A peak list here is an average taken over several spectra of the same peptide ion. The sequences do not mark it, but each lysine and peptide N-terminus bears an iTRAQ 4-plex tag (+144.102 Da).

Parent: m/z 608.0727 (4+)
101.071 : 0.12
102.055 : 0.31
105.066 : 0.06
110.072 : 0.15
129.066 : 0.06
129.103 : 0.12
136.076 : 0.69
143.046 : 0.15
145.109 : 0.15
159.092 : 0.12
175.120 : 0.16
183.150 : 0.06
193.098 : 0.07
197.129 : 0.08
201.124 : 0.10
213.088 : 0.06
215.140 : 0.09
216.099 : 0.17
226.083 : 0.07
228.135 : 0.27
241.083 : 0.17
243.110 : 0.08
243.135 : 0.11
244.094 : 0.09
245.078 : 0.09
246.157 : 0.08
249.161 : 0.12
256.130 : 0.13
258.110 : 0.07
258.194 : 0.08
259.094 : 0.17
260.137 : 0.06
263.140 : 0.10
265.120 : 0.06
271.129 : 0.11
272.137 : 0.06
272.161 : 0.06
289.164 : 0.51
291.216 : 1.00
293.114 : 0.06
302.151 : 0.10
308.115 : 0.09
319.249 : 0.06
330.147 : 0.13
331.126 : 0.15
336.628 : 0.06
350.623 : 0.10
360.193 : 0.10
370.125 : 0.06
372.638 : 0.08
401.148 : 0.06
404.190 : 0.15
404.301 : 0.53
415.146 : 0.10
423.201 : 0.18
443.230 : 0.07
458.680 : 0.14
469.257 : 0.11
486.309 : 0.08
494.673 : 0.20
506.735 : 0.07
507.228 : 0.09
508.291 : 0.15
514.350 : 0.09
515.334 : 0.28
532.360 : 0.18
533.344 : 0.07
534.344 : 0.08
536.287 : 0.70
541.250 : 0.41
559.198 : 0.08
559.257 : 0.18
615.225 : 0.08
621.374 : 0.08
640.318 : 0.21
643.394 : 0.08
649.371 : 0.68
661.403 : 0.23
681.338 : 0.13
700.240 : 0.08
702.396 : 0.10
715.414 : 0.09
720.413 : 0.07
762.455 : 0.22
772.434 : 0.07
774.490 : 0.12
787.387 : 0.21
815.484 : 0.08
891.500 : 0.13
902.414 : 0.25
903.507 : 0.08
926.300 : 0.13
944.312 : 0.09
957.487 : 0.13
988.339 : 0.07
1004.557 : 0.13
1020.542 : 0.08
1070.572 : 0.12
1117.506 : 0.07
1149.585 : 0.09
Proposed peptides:
* DYLLLEEEYITNQEQIK (confidence 99%)
Modified residues: only the fixed ones | Elemental formula: C104[13C]6H173N23[15N]2O36 | Backbone bonds with an ion: 14 of 16 | Order not shown by the fragments: Y9-I10, N12-Q13
Fragment matches: y1 (291.216), y2 (404.301), y3 (532.360), y4 (661.403), y6 (903.507), y7 (1004.557), b1 (260.137), b2 (423.201), b3 (536.287), b4 (649.371), b5 (762.455), b6 (891.500), b7 (1020.542), b8 (1149.585), y3-H2O (514.350), y3-NH3 (515.334), y4-H2O (643.394), y5-NH3 (772.434), a3 (508.291), a4 (621.374), imm. Q (101.071), imm. E (102.055), imm. Y (136.076), tag ion (145.109)

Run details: Sample from Plasmodium falciparum. Fragmented by HCD.